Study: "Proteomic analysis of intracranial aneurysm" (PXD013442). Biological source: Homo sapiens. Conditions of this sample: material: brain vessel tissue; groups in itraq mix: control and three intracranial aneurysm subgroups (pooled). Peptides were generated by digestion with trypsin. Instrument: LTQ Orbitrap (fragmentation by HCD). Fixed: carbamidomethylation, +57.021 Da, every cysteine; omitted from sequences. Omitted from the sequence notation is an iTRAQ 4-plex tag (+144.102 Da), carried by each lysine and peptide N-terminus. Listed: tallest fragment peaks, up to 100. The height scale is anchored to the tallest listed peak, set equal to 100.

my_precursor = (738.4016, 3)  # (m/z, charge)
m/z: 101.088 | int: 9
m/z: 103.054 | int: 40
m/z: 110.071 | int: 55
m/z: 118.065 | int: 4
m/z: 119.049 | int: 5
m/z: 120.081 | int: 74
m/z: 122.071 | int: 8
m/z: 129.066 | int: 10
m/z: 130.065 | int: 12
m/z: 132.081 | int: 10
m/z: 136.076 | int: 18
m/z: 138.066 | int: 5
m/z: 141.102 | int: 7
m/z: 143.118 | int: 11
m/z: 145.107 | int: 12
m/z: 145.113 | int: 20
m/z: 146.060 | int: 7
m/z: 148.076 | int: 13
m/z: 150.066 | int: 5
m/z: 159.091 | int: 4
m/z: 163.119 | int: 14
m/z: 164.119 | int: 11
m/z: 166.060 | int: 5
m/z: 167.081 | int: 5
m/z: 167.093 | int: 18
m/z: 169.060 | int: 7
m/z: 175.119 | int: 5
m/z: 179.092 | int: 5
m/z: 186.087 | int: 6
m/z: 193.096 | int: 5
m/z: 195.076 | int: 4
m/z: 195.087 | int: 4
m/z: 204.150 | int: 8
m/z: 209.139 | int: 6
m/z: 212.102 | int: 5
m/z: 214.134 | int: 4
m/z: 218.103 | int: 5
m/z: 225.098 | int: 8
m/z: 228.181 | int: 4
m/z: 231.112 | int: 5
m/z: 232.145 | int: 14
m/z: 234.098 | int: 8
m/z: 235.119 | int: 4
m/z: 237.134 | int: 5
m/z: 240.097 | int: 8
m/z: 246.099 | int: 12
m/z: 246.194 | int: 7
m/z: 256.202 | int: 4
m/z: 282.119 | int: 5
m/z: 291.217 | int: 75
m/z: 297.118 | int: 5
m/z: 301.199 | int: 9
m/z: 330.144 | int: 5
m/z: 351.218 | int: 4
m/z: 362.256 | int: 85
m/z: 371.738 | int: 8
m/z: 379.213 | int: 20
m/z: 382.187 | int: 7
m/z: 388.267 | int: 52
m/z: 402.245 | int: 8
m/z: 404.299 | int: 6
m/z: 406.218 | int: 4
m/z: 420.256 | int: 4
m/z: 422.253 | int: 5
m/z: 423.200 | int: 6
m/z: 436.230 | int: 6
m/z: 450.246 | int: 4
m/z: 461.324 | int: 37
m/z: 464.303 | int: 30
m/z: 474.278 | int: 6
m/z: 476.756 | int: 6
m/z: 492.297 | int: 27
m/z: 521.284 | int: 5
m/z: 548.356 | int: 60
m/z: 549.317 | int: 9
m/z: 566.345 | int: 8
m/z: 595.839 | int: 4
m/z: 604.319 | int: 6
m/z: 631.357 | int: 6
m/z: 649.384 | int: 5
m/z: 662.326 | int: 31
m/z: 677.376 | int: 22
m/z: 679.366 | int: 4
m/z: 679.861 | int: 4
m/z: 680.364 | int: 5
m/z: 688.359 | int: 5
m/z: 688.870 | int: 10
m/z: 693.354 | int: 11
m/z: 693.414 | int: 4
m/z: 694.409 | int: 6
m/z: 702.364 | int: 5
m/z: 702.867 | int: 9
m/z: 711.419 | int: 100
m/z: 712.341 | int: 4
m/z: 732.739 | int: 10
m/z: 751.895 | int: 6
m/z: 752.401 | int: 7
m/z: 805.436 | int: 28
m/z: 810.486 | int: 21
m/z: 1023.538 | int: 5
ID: SFIGQQFAVGSHVYSVAK [secure]
Modified residues: only the fixed ones
Chemical formula: C97[13C]6H157N25[15N]2O27
Calculated monoisotopic mass: 2212.1884 Da
Mass error: -2.5 ppm
Share of listed intensity explained: 58%
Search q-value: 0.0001
Source protein: Phosphoglucomutase-like protein 5 (PGM5, Q15124)
Protein's organism: Homo sapiens
Precursor neutral mass: 2212.183 Da
Annotation: y1 +K = 291.22, y2 +A = 362.26, y3 +V = 461.32, y4 +S = 548.36, y5 +Y = 711.42, y6 +V = 810.49, y7++ +H = 474.28, y10++ +VGS = 595.84, y11++ +A = 631.36, b1 +S = 232.15, b2 +F = 379.21, b3 +I = 492.30, b4 +G = 549.32, b5 +Q = 677.38, b6 +Q = 805.44, b8 +FA = 1023.54, b12++ = 702.36, b13++ +V = 751.90, y5-H2O = 693.41, b12-H2O++ = 693.35, a1 = 204.15, a2 = 351.22, a3 = 464.30, a5 = 649.38, parent-NH3+++ = 732.74, internal-GQ = 186.09, internal-HV-CO = 209.14, internal-SH = 225.10, internal-HV = 237.13, internal-GSH = 282.12, imm. H = 110.07, imm. F = 120.08, imm. Y = 136.08, b13++ 13C = 752.40